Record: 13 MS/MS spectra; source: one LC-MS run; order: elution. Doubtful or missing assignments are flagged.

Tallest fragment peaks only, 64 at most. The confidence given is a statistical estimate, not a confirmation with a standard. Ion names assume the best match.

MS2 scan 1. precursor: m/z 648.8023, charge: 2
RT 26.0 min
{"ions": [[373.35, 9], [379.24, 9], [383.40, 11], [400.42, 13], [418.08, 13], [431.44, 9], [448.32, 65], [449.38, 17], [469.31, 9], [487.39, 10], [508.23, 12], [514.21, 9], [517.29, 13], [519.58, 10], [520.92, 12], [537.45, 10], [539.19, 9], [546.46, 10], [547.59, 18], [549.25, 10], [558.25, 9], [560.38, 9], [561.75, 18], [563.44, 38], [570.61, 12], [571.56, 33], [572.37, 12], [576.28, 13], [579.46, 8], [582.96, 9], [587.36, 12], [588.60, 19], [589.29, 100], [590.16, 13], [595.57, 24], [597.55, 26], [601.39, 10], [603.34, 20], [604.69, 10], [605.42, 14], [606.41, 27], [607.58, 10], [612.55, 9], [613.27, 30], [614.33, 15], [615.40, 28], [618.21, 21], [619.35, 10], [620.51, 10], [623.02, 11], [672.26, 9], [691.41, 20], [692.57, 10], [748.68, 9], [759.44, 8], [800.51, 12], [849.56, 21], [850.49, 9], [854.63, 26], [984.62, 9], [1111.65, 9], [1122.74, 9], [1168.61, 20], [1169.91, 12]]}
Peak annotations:
ion	m/z
y4+	448.32
y5+ +N[+0.9840]	563.44
y6+ +Q	691.41
y7+ +Y	854.63
y9+ +QE	1111.65
y10+ +G	1168.61
b5+	606.41
b7+ +QN[+0.9840]	849.56
b5-NH3+	589.29
y4+ M+1	449.38
b5-NH3+ M+1	590.16
b5+ M+1	607.58
y6+ M+1	692.57
b7+ M+1	850.49
Best match: KGQEYQN[+0.9840]AMAR (0.98)
Organism: Drosophila melanogaster

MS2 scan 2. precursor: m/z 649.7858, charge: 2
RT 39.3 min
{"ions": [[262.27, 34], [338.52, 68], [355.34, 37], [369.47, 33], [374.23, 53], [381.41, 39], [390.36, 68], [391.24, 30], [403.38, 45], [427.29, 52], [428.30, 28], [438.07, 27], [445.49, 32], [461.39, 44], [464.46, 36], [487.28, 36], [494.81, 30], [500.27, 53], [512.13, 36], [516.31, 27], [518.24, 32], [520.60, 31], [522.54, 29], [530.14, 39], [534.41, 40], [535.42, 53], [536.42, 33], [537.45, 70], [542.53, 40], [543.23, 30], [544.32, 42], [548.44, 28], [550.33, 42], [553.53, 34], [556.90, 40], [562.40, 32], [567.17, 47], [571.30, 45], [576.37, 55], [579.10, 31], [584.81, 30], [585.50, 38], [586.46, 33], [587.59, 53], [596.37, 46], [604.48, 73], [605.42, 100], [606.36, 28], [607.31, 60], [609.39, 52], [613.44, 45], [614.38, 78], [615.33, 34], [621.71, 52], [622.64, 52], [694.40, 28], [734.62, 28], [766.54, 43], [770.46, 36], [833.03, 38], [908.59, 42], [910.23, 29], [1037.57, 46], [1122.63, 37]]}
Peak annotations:
ion	m/z
y5+	500.27
y6+ +A	571.30
y7+ +Y	734.62
y9+ +SS	908.59
y10+ +E	1037.57
y11++ +N	576.37
b2+ +FN	262.27
b10+	1122.63
b5-NH3+	548.44
Best match: FNESSYASHVSA (0.99)
Organism: Drosophila melanogaster

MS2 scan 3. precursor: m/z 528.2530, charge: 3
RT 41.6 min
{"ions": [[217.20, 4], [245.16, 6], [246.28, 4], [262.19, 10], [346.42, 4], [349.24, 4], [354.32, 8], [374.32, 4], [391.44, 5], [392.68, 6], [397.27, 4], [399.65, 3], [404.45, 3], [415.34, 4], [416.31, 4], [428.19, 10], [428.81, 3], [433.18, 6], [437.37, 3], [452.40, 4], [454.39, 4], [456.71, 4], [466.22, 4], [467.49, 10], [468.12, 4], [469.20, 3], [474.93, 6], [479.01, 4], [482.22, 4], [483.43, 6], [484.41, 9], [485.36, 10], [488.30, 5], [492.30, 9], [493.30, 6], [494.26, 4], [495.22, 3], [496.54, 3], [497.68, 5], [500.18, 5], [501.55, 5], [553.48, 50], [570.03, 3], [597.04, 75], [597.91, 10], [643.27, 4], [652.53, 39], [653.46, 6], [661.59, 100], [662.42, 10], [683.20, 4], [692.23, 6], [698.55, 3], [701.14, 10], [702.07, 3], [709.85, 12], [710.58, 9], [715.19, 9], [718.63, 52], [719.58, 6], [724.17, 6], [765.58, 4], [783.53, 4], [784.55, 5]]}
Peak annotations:
ion	m/z
y7+	784.55
y8++ +A	428.19
y10++ +SY	553.48
y11++ +S	597.04
y12++ +E	661.59
y13++ +N	718.63
b2+ +FN	262.19
y5-H2O+	485.36
y12-H2O++	652.53
Best match: FNESSYASH[+57.0215]VSAVK (0.70)

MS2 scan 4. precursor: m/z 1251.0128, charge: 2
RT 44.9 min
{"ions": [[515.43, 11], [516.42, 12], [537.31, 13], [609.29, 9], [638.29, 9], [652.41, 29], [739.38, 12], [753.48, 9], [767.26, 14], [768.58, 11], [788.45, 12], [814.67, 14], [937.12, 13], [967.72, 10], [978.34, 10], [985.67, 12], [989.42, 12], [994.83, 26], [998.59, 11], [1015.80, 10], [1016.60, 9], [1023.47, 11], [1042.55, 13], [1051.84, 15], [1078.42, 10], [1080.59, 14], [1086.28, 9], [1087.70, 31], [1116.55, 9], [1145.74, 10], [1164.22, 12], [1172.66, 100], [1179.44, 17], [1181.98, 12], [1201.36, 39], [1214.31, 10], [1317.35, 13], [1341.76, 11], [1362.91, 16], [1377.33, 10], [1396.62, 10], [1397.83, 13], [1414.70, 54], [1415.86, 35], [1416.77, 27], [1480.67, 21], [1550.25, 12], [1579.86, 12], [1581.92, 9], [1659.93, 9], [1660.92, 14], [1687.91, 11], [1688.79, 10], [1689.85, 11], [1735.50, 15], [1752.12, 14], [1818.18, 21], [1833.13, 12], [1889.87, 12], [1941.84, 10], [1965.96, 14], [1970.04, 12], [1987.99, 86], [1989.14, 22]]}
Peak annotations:
ion	m/z
y5+	537.31
y6+ +D	652.41
y7+ +D	767.26
y9+ +TV	967.72
y14+	1414.70
y16+ +C[+57.0215]I	1687.91
y18+ +SD	1889.87
y20++ +DP	1051.84
b6+	515.43
b11+	1087.70
y14-H2O+	1396.62
y14+ M+1	1415.86
y16+ M+1	1688.79
Best match: TGPSGDPSDC[+57.0215]IGSSST[+27.9949]TVDDEGFGK (0.10); else TGPSGDPSDC[+57.0215]IGSS[+27.9949]STTVDDEGFGK (0.05); else TGPSGDPSDC[+57.0215]IGSSS[+27.9949]TTVDDEGFGK (0.05); else TGPSGDPSDC[+57.0215]IGSSSTT[+27.9949]VDDEGFGK (0.05)
Same sequence; the site is what is uncertain.

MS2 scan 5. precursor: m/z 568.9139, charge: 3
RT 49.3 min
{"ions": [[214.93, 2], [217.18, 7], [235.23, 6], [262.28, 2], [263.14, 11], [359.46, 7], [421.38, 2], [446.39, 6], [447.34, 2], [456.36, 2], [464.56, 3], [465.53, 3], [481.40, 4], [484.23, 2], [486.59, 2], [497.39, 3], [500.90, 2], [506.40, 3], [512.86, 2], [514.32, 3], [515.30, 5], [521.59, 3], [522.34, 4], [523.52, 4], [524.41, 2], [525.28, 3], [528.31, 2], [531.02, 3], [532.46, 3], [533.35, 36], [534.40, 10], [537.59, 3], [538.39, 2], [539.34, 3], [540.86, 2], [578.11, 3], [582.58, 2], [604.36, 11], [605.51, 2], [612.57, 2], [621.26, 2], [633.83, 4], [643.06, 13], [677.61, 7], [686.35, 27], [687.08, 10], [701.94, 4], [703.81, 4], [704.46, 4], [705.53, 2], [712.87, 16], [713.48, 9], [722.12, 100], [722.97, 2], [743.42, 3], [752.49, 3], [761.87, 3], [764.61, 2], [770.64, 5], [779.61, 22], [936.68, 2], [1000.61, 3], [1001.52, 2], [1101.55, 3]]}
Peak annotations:
ion	m/z
y2+ +SR	262.28
y5+ +SSP	533.35
y6+ +A	604.36
y12++	643.06
y13++ +S	686.35
y14++ +A	722.12
y15++ +D	779.61
b2+ +FD	263.14
b9++	500.90
b10+ +T	1101.55
y5-H2O+	515.30
y14-H2O++	712.87
a2+	235.23
b14-H2O++ or y14-NH3++	713.48
y5+ M+1	534.40
y6+ M+1	605.51
Best match: FDASELEDATASSPSR and a sodium ion in place of a proton (+21.982 Da), position not fixed by the fragments (0.90)
Organism: Drosophila melanogaster

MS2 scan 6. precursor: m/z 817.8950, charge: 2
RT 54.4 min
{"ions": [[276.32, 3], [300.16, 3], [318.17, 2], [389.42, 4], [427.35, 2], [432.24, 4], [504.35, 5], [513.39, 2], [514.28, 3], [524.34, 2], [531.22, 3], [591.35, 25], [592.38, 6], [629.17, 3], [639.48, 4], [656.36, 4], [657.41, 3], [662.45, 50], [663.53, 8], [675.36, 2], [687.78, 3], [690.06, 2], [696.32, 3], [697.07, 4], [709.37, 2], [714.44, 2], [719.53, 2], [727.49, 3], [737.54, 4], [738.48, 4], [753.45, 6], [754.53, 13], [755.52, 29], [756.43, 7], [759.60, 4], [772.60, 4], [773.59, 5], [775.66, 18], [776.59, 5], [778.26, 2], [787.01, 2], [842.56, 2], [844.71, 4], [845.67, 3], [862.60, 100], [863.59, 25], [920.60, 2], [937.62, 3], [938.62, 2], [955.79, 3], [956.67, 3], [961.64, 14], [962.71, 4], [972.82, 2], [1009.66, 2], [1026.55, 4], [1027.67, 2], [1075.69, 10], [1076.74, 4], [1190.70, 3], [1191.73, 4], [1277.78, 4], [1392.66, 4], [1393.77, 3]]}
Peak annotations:
ion	m/z
y2+ +TR	276.32
y3+ +L	389.42
y4+ +D	504.35
y5+ +S	591.35
y6+ +A	662.45
y7+ +L	775.66
y8+ +S	862.60
y9+ +V	961.64
y10+ +N	1075.69
y11+ +D	1190.70
y12+ +S	1277.78
y12++	639.48
y13++ +N[+0.9840]	697.07
y14++ +L	753.45
b4-H2O+	427.35
b6-H2O+	656.36
b7-H2O+	755.52
b8-H2O+	842.56
b10-H2O+	1026.55
y5+ M+1	592.38
y6+ M+1	663.53
y7+ M+1	776.59
y8+ M+1	863.59
y9+ M+1	962.71
y10+ M+1	1076.74
Best match: ELN[+0.9840]SDNVSLASDLTR (0.95)
Organism: Drosophila melanogaster

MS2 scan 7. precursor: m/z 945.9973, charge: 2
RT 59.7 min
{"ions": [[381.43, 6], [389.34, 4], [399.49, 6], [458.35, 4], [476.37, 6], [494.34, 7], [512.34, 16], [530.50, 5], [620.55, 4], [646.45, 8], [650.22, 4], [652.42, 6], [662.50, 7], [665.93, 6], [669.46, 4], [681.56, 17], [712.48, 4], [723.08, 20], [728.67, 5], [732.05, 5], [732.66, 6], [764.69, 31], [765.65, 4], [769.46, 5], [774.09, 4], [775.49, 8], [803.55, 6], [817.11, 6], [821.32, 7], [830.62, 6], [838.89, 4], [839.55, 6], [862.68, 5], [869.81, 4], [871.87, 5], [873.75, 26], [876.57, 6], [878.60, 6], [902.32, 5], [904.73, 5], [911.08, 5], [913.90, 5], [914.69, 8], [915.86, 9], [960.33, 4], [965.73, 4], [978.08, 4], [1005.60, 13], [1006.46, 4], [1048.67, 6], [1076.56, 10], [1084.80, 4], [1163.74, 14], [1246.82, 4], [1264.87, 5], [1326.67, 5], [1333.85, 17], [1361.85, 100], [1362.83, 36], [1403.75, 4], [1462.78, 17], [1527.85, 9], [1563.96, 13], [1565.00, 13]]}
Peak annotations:
ion	m/z
y3+ +EIK	389.34
y6+ +SGI	646.45
y7+ +E	775.49
y8+ +T	876.57
y9+ +T[+27.9949]	1005.60
y10+ +A	1076.56
y11+ +S	1163.74
y13+ +PT	1361.85
y13++	681.56
y14+ +T	1462.78
y14++	732.05
y15+ +T	1563.96
y14-H2O++	723.08
b5-H2O+	512.34
y9+ M+1	1006.46
y13+ M+1	1362.83
y15+ M+1	1565.00
Best match: TLLTTPTSAT[+27.9949]TESGIEIK (0.45); else TLLTTPTSATT[+27.9949]ESGIEIK (0.35); else TLLTTPTS[+27.9949]ATTESGIEIK (0.10)
Same sequence; the site is what is uncertain.
Organism: Drosophila melanogaster

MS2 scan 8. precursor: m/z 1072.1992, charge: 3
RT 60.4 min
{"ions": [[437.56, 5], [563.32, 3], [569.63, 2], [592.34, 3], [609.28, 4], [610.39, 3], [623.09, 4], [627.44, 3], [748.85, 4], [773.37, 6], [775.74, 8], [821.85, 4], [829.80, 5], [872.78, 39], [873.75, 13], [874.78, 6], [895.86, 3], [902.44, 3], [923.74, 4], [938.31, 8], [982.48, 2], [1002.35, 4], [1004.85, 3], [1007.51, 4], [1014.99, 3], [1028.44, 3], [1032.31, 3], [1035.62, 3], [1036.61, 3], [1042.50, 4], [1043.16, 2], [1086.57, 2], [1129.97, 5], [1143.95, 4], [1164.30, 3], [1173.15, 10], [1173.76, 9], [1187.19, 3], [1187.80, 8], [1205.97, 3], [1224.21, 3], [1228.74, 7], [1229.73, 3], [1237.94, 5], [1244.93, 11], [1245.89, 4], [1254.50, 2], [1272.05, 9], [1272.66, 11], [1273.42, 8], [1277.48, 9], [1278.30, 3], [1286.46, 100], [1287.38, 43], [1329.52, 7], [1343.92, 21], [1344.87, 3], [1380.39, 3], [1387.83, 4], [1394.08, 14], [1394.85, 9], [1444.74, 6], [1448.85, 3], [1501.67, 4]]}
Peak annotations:
ion	m/z
y7+	775.74
y8+ +P	872.78
y11+ +PFK	1244.93
y15++	829.80
y17++ +GC[+57.0215]	938.31
y18++ +Q	1002.35
y21++ +S[+27.9949]AP	1143.95
y22++ +S	1187.19
y23++ +T	1237.94
y24++ +P	1286.46
y26++ +TN	1394.08
y28++ +NT	1501.67
y10-H2O+	1129.97
y24-H2O++	1277.48
b6-NH3+	627.44
y8+ M+1	873.75
y11+ M+1	1245.89
Best match: VNNTTNPTSS[+27.9949]APQGC[+57.0215]LGNEPFKPPPPLPVR (0.10); else VNNTTNPTS[+27.9949]SAPQGC[+57.0215]LGNEPFKPPPPLPVR (0.10); else VNNTTNPT[+27.9949]SSAPQGC[+57.0215]LGNEPFKPPPPLPVR (0.10)
Same sequence; the site is what is uncertain.

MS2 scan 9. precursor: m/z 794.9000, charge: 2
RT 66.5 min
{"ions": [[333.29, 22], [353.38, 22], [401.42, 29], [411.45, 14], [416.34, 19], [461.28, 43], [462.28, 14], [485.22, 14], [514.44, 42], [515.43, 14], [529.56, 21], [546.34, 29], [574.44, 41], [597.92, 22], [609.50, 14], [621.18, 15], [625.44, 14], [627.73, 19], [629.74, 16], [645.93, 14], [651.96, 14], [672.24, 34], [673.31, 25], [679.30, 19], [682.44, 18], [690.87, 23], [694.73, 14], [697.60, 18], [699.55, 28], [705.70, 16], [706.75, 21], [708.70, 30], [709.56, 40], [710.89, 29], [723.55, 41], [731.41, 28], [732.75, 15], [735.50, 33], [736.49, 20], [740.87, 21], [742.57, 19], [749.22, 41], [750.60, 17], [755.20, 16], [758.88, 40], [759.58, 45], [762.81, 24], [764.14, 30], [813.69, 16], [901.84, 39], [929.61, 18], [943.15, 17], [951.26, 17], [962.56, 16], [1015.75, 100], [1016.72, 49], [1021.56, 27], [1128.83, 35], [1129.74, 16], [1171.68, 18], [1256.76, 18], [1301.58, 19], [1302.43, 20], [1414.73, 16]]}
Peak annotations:
ion	m/z
y3+ +LLR	401.42
y4+ +L	514.44
y5+ +L	627.73
y7+ +NC[+57.0215]	901.84
y8+ +N	1015.75
y9+ +I	1128.83
y10+ +Q	1256.76
b2+ +[+57.0215]-C[+57.0215]D	333.29
b3+ +Q	461.28
b4+ +I	574.44
b7+ +NNC[+57.0215]	962.56
b11+	1414.73
b9-NH3+	1171.68
a4+	546.34
b3+ M+1	462.28
y4+ M+1	515.43
y8+ M+1	1016.72
y9+ M+1	1129.74
Best match: [+57.0215]-C[+57.0215]DQINNC[+57.0215]LLLLR (0.55); else C[+57.0215]D[+57.0215]QINNC[+57.0215]LLLLR (0.20)
Same sequence; the site is what is uncertain.

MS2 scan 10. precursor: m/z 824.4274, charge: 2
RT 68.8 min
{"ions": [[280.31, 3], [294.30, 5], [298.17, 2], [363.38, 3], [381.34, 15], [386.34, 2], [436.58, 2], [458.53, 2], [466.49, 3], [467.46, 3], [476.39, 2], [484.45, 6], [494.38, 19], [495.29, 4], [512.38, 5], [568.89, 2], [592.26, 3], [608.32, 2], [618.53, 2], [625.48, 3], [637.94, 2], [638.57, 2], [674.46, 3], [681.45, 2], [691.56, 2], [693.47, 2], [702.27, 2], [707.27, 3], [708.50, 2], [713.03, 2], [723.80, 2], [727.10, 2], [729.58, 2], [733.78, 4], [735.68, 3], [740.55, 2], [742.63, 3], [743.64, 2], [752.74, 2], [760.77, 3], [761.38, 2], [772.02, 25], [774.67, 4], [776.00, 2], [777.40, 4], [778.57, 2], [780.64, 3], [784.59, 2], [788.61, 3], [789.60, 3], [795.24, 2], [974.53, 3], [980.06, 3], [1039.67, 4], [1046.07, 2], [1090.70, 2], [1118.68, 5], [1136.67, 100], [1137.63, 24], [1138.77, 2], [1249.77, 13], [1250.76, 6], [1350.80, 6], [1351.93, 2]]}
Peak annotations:
ion	m/z
y10+	1136.67
y11+ +I	1249.77
y11++	625.48
y12+ +T	1350.80
b3+ +SPL	298.17
b5+ +TI	512.38
y10-H2O+	1118.68
y14-H2O++	772.02
b3-H2O+	280.31
b4-H2O+	381.34
b5-H2O+	494.38
a5+	484.45
b5-H2O+ M+1	495.29
y10+ M+1	1137.63
y11+ M+1	1250.76
y12+ M+1	1351.93
Best match: SPLTIPTTS[+27.9949]LTEMTK (0.10); else SPLTIPTT[+27.9949]SLTEMTK (0.05); else SPLTIPTTSLTEMT[+27.9949]K (0.05); else SPLTIPTTSLT[+27.9949]EMTK (0.05)
Same sequence; the site is what is uncertain.

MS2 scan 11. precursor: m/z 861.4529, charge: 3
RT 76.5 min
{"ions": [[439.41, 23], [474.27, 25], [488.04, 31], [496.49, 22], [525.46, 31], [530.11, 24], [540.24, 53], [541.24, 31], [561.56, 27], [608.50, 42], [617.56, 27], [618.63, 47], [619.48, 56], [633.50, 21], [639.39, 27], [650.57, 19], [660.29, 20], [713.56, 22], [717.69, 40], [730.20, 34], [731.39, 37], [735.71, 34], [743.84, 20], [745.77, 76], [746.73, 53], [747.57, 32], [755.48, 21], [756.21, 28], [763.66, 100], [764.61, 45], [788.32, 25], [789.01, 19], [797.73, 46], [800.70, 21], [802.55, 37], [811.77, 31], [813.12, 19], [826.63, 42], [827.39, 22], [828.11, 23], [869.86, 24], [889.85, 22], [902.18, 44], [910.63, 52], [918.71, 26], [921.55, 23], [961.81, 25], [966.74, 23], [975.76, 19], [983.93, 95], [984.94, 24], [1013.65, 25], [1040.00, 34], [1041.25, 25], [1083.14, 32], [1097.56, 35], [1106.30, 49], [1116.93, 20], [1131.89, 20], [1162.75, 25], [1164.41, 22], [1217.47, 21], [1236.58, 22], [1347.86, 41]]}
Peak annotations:
ion	m/z
y11+++	439.41
y13++ +NF	789.01
b6+	660.29
b21++	1217.47
b7-H2O+	755.48
Best match: SAM[+15.9949]LKILETNFLNADAYRLHDK at M+3 (0.30)

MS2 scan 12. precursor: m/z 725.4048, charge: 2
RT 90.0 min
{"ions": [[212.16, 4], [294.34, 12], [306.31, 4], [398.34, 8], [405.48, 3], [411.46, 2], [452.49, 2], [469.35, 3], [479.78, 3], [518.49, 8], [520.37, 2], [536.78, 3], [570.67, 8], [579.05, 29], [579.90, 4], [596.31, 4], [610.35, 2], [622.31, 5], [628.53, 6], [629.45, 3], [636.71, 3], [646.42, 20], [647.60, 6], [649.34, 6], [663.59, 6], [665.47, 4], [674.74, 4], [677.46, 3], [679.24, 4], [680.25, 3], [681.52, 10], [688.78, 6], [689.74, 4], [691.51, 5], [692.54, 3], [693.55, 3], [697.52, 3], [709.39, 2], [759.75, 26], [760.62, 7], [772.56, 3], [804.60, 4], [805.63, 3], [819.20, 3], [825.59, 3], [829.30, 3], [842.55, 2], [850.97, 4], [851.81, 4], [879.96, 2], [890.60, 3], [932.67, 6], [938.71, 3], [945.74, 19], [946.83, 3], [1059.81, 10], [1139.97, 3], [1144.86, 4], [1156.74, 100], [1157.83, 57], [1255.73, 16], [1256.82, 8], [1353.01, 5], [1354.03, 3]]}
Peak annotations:
ion	m/z
y2+ +MR	306.31
y3+ +V	405.48
y4+ +L	518.49
y5+ +Q	646.42
y6+ +L	759.75
y7+ +W	945.74
y8+ +N	1059.81
y9+ +P	1156.74
y9++	579.05
y10+ +V	1255.73
y11+ +P	1353.01
b3+ +PPV	294.34
b6+ +PNW	691.51
b7+ +L	804.60
b8+ +Q	932.67
b10+ +LV	1144.86
y5+ M+1	647.60
y6+ M+1	760.62
y7+ M+1	946.83
y9+ M+1	1157.83
y10+ M+1	1256.82
y11+ M+1	1354.03
Best match: PPVPNWLQLVMR (0.99)
Organism: Drosophila melanogaster

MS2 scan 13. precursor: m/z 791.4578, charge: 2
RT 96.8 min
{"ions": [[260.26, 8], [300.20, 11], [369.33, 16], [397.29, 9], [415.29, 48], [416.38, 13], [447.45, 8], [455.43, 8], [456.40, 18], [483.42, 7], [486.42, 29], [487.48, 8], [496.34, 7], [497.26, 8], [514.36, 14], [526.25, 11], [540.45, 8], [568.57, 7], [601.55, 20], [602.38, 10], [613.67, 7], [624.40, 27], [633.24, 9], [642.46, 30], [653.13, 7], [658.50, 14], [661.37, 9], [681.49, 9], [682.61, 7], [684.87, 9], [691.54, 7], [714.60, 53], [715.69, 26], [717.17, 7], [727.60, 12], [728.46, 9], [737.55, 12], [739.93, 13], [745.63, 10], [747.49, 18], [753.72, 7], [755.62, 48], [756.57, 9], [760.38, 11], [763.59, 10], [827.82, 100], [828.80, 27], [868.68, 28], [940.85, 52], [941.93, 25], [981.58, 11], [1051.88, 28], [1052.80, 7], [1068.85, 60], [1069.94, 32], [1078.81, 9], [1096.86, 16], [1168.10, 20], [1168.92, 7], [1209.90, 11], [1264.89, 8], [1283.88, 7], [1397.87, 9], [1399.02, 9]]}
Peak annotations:
ion	m/z
y2+ +IK	260.26
y5+ +DLI	601.55
y6+ +L	714.60
y7+ +L	827.82
y8+ +I	940.85
y9+ +Q	1068.85
y10+ +V	1168.10
y12+ +DD	1397.87
b3+ +PSD	300.20
b4+ +D	415.29
b5+ +V	514.36
b6+ +Q	642.46
b7+ +I	755.62
b8+ +L	868.68
b9+ +L	981.58
b10+ +D	1096.86
b11+ +L	1209.90
y9-NH3+	1051.88
y11-H2O+	1264.89
y11-H2O++	633.24
b4-H2O+	397.29
b5-H2O+	496.34
b6-H2O+	624.40
b7-H2O+	737.55
b10-H2O+	1078.81
y4+ or a5+	486.42
b4+ M+1	416.38
y5+ M+1	602.38
y6+ M+1	715.69
b7+ M+1	756.57
y7+ M+1	828.80
y8+ M+1	941.93
y9-NH3+ M+1	1052.80
y9+ M+1	1069.94
y10+ M+1	1168.92
y12+ M+1	1399.02
Best match: PSDDVQILLDLIIK (0.99)
Organism: Drosophila melanogaster

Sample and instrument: Source organism: Drosophila melanogaster. tagged TIM or PER with kinases, plus PRL-1 or PRL-1 dsRNA. Recorded for this sample: strain: S2; material: cells, immunoprecipitated gel band. Proteolysis: trypsin. Mass spectrometer: LTQ Orbitrap Elite. Fragmentation method: CID. Fragment masses are of low resolution, good to about 0.5 m/z.